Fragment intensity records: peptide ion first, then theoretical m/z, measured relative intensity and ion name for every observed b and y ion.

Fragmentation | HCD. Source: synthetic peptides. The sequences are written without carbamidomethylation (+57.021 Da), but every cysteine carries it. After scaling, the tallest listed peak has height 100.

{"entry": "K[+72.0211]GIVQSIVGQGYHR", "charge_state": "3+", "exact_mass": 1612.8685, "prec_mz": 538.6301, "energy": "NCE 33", "mz": [175.119, 258.145, 299.682, 312.178, 359.175, 371.229, 408.709, 470.297, 475.241, 532.263, 598.356, 660.321, 685.388, 717.343, 798.472, 816.411, 929.495, 1016.527, 1144.586], "intensity": [65, 20, 4, 4, 15, 33, 9, 17, 5, 27, 14, 10, 29, 100, 5, 71, 10, 15, 5], "assignment": ["y1", "b2", "b5++", "y2", "y6++", "b3", "y7++", "b4", "y3", "y4", "b5", "y5", "b6", "y6", "b7", "y7", "y8", "y9", "y10"]}

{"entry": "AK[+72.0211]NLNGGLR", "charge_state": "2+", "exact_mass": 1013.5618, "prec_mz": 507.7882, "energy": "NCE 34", "mz": [175.119, 272.160, 288.203, 345.224, 386.203, 402.246, 499.287, 516.289, 629.373, 743.416], "intensity": [23, 29, 6, 2, 9, 13, 4, 24, 23, 100], "assignment": ["y1", "b2", "y2", "y3", "b3", "y4", "b4", "y5", "y6", "y7"]}

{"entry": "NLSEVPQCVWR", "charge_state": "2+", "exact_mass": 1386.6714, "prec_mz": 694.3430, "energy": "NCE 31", "mz": [175.119, 228.134, 315.166, 361.198, 423.208, 444.209, 460.267, 543.277, 620.297, 640.330, 748.356, 845.409, 944.477, 1027.488, 1073.520, 1160.552, 1273.636], "intensity": [14, 66, 9, 4, 27, 10, 2, 2, 4, 1, 2, 100, 22, 2, 15, 45, 1], "assignment": ["y1", "b2", "b3", "y2", "y6++", "b4", "y3", "b5", "y4", "b6", "y5", "y6", "y7", "b9", "y8", "y9", "y10"]}

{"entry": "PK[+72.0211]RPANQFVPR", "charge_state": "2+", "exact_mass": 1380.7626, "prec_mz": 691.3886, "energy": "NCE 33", "mz": [175.119, 272.172, 298.176, 432.738, 454.277, 506.272, 555.806, 642.862, 760.410, 831.447, 864.469, 928.500, 1011.537, 1110.605, 1207.658], "intensity": [21, 33, 15, 14, 27, 35, 6, 8, 6, 6, 7, 100, 13, 42, 7], "assignment": ["y1", "y2", "b2", "b7++", "b3", "b8++", "b9++", "y10++", "y6", "y7", "b7", "y8", "b8", "b9", "b10"]}

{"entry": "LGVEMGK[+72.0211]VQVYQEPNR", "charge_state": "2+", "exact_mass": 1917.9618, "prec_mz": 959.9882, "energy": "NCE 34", "mz": [171.113, 175.119, 270.181, 386.215, 399.224, 515.257, 643.316, 787.402, 806.379, 886.470, 903.446, 905.448, 1033.506, 1132.575, 1332.691, 1389.712, 1520.753, 1649.795], "intensity": [11, 39, 14, 61, 18, 26, 19, 12, 67, 4, 4, 49, 100, 100, 30, 99, 50, 16], "assignment": ["b2", "y1", "b3", "y3", "b4", "y4", "y5", "b7", "y6", "b8", "y15++", "y7", "y8", "y9", "y10", "y11", "y12", "y13"]}

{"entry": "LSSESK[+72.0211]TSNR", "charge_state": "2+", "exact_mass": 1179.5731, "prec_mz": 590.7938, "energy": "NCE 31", "mz": [175.119, 201.123, 288.155, 289.162, 376.194, 382.698, 417.198, 447.220, 477.242, 490.736, 503.738, 504.230, 534.252, 677.358, 704.346, 764.390, 892.426, 893.432, 980.464, 1006.469, 1067.496], "intensity": [100, 24, 12, 9, 33, 4, 8, 5, 40, 5, 7, 11, 15, 26, 1, 40, 2, 19, 37, 3, 37], "assignment": ["y1", "b2", "b3", "y2", "y3", "y6++", "b4", "y7++", "y4", "y8++", "b9++", "b5", "y9++", "y5", "b6", "y6", "b8", "y7", "y8", "b9", "y9"]}

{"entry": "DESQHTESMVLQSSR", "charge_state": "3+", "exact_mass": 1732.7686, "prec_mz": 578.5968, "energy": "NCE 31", "mz": [175.119, 245.077, 262.151, 295.666, 332.109, 349.183, 457.678, 477.242, 518.758, 590.326, 597.226, 689.394, 698.274, 745.357, 827.317, 907.467, 914.349, 1045.389, 1137.557, 1144.458], "intensity": [100, 16, 2, 5, 2, 50, 2, 55, 13, 52, 3, 22, 6, 8, 1, 6, 16, 19, 1, 7], "assignment": ["y1", "b2", "y2", "y5++", "b3", "y3", "b8++", "y4", "y9++", "y5", "b5", "y6", "b6", "y13++", "b7", "y8", "b8", "b9", "y10", "b10"]}

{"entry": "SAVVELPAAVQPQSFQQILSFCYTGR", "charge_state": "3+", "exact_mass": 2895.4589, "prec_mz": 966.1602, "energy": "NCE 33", "mz": [159.076, 175.119, 232.140, 258.145, 333.188, 357.213, 486.256, 496.251, 599.340, 656.282, 803.350, 838.467, 890.383, 916.443, 937.535, 980.473, 1003.467, 1116.551, 1244.609, 1372.668, 1519.736, 1606.768, 1831.880], "intensity": [21, 22, 16, 60, 14, 27, 35, 10, 23, 34, 36, 14, 92, 19, 9, 5, 100, 44, 41, 36, 24, 19, 43], "assignment": ["b2", "y1", "y2", "b3", "y3", "b4", "b5", "y4", "b6", "y5", "y6", "b9", "y7", "y15++", "b10", "y16++", "y8", "y9", "y10", "y11", "y12", "y13", "y15"]}

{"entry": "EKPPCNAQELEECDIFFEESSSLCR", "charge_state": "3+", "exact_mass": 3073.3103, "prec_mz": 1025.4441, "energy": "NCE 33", "mz": [175.119, 258.145, 335.150, 535.266, 622.298, 709.330, 838.372, 850.848, 907.390, 967.415, 1114.483, 1167.546, 1261.552], "intensity": [25, 21, 14, 15, 22, 44, 55, 22, 17, 97, 100, 27, 84], "assignment": ["y1", "b2", "y2", "y4", "y5", "y6", "y7", "b14++", "b15++", "y8", "y9", "b10", "y10"]}

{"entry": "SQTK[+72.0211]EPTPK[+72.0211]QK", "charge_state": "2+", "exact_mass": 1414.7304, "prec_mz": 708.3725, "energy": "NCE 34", "mz": [147.113, 216.098, 275.171, 317.146, 475.287, 517.262, 550.303, 572.340, 646.304, 673.388, 770.441, 899.483, 1099.599, 1200.647], "intensity": [24, 66, 19, 8, 3, 5, 3, 84, 8, 8, 100, 25, 17, 25], "assignment": ["y1", "b2", "y2", "b3", "y3", "b4", "y8++", "y4", "b5", "y5", "y6", "y7", "y8", "y9"]}